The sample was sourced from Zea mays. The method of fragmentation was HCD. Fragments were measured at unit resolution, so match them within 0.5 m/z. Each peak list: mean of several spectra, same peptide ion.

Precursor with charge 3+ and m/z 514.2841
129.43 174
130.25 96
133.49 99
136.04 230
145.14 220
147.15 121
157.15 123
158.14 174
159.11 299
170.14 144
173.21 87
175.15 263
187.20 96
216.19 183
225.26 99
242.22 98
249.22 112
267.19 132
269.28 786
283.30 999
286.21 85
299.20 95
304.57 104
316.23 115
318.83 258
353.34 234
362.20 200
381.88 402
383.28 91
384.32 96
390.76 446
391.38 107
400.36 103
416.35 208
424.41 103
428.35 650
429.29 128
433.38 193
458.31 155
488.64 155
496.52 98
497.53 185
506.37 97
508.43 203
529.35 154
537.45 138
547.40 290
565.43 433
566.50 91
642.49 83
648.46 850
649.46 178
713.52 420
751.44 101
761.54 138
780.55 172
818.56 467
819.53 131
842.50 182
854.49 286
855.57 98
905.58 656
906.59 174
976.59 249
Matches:
1. RLTGHASGITMLQR [secure]
Elemental formula: C64H113N23O19S
Intensity explained: 58%
Bonds covered: 9 of 13
Peak labels: 157.15 [y1-H2O]; 158.14 [y1-NH3]; 175.15 [y1]; 242.22 [a2 or b7 3+]; 283.30 [b5 2+]; 286.21 [y2-NH3]; 318.83 [b6 2+]; 353.34 [b3-H2O or b7-H2O 2+]; 362.20 [b7 2+]; 390.76 [b8 2+]; 400.36 [a4]; 416.35 [y3]; 428.35 [b4]; 429.29 [b4 M+1]; 508.43 [prec-H2O 3+]; 529.35 [y4-H2O]; 537.45 [a5]; 547.40 [y4]; 565.43 [b5]; 566.50 [b5 M+1]; 648.46 [y5]; 649.46 [y5 M+1]; 761.54 [y6]; 780.55 [b8]; 818.56 [y7]; 819.53 [y7 M+1]; 905.58 [y8]; 906.59 [y8 M+1]; 976.59 [y9]